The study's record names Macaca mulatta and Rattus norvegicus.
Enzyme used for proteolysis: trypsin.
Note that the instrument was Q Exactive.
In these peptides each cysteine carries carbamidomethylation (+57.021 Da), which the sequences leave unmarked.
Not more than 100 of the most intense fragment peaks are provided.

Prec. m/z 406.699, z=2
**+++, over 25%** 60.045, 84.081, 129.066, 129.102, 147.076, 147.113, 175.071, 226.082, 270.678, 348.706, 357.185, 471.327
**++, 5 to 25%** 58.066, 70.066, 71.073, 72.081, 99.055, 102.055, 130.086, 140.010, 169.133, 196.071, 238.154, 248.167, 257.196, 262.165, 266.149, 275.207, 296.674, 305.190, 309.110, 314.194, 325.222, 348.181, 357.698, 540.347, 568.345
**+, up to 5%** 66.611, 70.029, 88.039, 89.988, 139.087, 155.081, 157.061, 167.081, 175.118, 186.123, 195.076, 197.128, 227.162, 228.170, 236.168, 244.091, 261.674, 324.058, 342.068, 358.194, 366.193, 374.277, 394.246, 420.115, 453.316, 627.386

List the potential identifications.
SSS[Phospho]PVKK (prob. 0.99)

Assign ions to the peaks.
60.045 a1; 70.066 imm. P; 72.081 imm. V; 84.081 imm. K-17; 129.102 y1-18; 130.086 y1-17; 147.076 a2; 147.113 y1; 157.061 b2-18; 169.133 int. PV-28; 175.071 b2; 197.128 int. PV; 228.170 int. VK; 236.168 y4^2+; 244.091 b3-98; 257.196 y2-18; 270.678 y5-98^2+; 275.207 y2; 314.194 y6-98^2+; 324.058 b3-18; 325.222 int. PVK; 342.068 b3; 374.277 y3; 453.316 y4-18; 471.327 y4; 540.347 y5-98; 627.386 y6-98

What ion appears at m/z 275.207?
Peak at m/z 275.207, assigned y2: the last 2 residues (KK), charge 1+.

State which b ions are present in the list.
b2 and b3.